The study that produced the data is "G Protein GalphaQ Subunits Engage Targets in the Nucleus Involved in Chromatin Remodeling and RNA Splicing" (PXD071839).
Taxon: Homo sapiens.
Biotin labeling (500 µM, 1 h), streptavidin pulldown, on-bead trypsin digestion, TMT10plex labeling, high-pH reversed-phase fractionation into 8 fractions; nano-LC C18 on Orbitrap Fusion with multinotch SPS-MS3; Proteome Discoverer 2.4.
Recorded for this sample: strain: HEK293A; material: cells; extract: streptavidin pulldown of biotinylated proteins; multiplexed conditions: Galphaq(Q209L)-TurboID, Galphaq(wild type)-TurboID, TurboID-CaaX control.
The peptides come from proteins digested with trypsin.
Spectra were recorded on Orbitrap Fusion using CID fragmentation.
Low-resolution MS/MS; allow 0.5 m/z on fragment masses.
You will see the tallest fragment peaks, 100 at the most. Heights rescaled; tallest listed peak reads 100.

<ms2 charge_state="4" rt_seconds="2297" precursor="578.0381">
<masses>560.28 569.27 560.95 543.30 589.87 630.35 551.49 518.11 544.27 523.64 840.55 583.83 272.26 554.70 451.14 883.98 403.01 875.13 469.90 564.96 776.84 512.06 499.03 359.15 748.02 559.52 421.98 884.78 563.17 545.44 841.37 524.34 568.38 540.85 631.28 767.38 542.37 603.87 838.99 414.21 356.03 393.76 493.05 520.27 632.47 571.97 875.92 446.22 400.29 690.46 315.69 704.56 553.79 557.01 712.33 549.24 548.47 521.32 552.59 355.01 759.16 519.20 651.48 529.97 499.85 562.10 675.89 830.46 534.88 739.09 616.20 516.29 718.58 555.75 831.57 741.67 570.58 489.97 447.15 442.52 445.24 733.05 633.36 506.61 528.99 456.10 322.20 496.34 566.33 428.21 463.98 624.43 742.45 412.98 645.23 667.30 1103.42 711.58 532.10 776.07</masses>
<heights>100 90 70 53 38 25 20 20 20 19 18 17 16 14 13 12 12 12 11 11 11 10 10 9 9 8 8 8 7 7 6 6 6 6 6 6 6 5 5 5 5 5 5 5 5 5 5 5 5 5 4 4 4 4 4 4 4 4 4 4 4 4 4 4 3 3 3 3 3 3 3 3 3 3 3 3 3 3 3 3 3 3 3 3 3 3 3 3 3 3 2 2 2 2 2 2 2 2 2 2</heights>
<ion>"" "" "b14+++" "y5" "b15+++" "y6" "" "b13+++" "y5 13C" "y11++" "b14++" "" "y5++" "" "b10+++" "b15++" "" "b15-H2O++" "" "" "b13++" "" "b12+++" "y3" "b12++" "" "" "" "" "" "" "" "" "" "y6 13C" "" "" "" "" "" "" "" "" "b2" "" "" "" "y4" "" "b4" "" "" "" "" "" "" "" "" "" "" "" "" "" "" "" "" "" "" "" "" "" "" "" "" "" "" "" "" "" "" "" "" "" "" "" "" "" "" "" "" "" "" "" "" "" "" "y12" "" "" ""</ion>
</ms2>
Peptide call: (tmtpro)-QSLGHGQH(cam)GSGSGQSPSPSR, probability 0.65 / (tmtpro)-QSLGH(cam)GQHGSGSGQSPSPSR, probability 0.05
These differ only in where the modification sits.